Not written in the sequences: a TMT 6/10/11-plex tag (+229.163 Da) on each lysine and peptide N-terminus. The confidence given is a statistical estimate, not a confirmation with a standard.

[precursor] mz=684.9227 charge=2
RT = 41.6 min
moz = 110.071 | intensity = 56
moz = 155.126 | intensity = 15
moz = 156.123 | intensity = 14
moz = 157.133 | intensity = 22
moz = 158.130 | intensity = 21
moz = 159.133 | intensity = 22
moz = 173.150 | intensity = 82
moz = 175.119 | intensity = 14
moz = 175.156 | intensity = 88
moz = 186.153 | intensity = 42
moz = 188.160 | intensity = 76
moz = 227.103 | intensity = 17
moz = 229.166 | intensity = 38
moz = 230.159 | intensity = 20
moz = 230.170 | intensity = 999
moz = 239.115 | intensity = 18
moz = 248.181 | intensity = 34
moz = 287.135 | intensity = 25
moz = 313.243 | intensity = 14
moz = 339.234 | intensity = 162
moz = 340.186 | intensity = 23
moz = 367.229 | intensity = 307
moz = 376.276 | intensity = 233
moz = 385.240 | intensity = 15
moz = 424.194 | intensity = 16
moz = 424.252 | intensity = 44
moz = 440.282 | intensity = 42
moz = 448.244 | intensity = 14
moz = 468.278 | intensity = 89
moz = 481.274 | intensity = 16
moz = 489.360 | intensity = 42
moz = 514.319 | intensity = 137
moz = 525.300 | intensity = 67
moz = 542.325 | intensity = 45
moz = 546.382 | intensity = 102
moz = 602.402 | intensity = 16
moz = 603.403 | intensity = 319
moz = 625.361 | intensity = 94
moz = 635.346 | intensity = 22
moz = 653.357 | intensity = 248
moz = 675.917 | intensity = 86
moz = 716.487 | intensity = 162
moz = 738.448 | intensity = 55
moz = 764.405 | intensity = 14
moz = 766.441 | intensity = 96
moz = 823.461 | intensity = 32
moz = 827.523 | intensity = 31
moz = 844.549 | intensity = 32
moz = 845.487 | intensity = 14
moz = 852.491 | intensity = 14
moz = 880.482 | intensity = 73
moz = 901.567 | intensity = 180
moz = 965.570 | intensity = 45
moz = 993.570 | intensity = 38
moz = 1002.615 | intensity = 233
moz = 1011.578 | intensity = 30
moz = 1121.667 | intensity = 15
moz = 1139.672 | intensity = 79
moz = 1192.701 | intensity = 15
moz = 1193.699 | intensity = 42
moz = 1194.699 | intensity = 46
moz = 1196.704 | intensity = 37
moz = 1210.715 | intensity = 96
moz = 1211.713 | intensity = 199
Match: HTGQIGGLK
P(correct): 0.99
Elemental formula: C55[13C]8H107N15[15N]2O16; Monoisotopic mass: 1367.8291 Da; Mass error: +1.3 ppm; Share of listed intensity explained: 73%; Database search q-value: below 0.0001; Protein: Threonine--tRNA ligase, mitochondrial (TARS2, Q9BW92); Taxon: Homo sapiens; Stretches of unproven order: none
Interpreted peaks: immonium H (110.071), intact tag (230.170), int. TGQ (287.135), a1 (339.234), b1 (367.229), y1 (376.276), a2 (440.282), b2 (468.278), y2 (489.360), b3 (525.300), y3 (546.382), y4 (603.403), a4 (625.361), b4-H2O (635.346), b4 (653.357), prec-H2O^2+ (675.917), y5 (716.487), a5 (738.448), b5 (766.441), b6 (823.461), y6-NH3 (827.523), y6 (844.549), a7 (852.491), b7 (880.482), y7 (901.567), a8 (965.570), b8 (993.570), y8 (1002.615)

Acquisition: Sample organism: Homo sapiens. The sample: strain: HUDEP2; material: cells; mixed conditions: wild type and HBB knockout. The protease used was trypsin. How were the spectra acquired? On LTQ Orbitrap, using HCD.